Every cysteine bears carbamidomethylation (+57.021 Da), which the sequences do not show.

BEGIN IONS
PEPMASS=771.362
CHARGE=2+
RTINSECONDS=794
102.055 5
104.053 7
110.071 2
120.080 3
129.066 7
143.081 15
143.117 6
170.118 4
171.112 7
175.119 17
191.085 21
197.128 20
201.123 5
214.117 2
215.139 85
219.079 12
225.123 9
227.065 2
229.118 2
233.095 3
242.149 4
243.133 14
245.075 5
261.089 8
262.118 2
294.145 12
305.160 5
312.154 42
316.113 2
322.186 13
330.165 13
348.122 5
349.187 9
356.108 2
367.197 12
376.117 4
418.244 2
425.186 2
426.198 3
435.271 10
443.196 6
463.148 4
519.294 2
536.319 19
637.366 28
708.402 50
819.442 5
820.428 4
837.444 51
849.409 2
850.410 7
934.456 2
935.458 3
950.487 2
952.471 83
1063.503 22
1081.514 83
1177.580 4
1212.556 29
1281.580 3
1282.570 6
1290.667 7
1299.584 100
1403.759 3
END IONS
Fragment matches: 102.055 is a1, 104.053 is imm M, 120.080 is imm F, 175.119 is y1, 191.085 is int SM-CO, 201.123 is int IS, 215.139 is a2, 219.079 is int SM, 225.123 is b2-H2O, 227.065 is int ED-H2O, 233.095 is int ME-CO, 243.133 is b2, 245.075 is int ED, 261.089 is int ME, 305.160 is y2-NH3, 312.154 is b3-H2O, 316.113 is int DEA, 322.186 is y2, 330.165 is b3, 348.122 is int SME, 376.117 is int MED, 418.244 is y3-NH3, 435.271 is y3, 443.196 is b4-H2O, 463.148 is int SMED, 519.294 is y4-NH3, 536.319 is y4, 637.366 is y5, 708.402 is y6, 819.442 is y7-H2O, 837.444 is y7, 934.456 is y8-H2O, 935.458 is y8-H2O M+1, 952.471 is y8, 1063.503 is y9-H2O, 1081.514 is y9, 1212.556 is y10, 1281.580 is y11-H2O, 1282.570 is y11-NH3, 1299.584 is y11
Ranked matches:
#1 EISMEDEATTLFR	99%
Formula: C65H104N16O25S
Theoretical neutral mass: 1540.7079 Da
Intensity explained: 85%
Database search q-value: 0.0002

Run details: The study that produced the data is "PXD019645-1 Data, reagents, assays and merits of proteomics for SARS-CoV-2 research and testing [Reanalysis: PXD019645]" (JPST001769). Proteins were subjected to digestion with trypsin. Spectra were acquired on Orbitrap Fusion Lumos.